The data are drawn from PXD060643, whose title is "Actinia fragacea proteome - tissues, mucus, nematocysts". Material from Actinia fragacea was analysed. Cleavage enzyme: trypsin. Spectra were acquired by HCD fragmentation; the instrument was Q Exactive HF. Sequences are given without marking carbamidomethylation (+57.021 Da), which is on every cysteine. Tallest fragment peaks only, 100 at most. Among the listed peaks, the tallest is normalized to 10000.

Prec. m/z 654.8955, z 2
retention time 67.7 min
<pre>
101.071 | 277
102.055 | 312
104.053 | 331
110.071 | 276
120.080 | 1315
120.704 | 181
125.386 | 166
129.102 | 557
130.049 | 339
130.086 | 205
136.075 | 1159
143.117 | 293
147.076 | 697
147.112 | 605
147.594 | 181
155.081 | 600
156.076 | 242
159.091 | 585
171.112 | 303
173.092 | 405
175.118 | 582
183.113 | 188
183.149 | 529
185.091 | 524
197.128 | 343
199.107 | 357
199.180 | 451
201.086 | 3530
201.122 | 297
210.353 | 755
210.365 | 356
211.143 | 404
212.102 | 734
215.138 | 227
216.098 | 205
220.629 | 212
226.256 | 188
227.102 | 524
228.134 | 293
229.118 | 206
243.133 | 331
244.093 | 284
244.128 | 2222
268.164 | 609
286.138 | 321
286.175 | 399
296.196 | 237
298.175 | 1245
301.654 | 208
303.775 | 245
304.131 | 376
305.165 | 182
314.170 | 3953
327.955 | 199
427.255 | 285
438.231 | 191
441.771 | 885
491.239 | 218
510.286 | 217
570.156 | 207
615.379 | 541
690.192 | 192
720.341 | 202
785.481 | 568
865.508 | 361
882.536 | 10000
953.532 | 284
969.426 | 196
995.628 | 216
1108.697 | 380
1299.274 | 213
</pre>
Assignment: AELIPGIIEVVR
Assignment confidence: very high
Alternatives: nothing close
Modifications: none | Formula: C60H105N15O17 | Monoisotopic mass: 1307.7813 Da | Mass error: -3.7 ppm | Intensity explained: 58% | Cleavages seen: 6 of 11 | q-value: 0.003 | Protein: Importin-5-like (LOC116307197, A0A6P8J111) | Residues: 215-226 | Specificity: one end was not made by the enzyme | Stretches of unproven order: A1-E2, G6-I7, I8-V11
Peaks accounted for: y1 = 175.118, y5 = 615.379, y7 = 785.481, y8 = 882.536, y8²⁺ = 441.771, y9 = 995.628, y10 = 1108.697, b2 = 201.086, b3 = 314.170, b4 = 427.255, y8-NH3 = 865.508, a2 = 173.092, a3 = 286.175, internal-GI-CO = 143.117, internal-PG = 155.081, internal-GI = 171.112, internal-IP-CO = 183.149, internal-EV-CO = 201.122, internal-IP = 211.143, internal-EL-CO = 215.138, internal-EV = 229.118, internal-EL = 243.133, internal-IPG = 268.164, internal-PGIIE = 510.286, E immonium = 102.055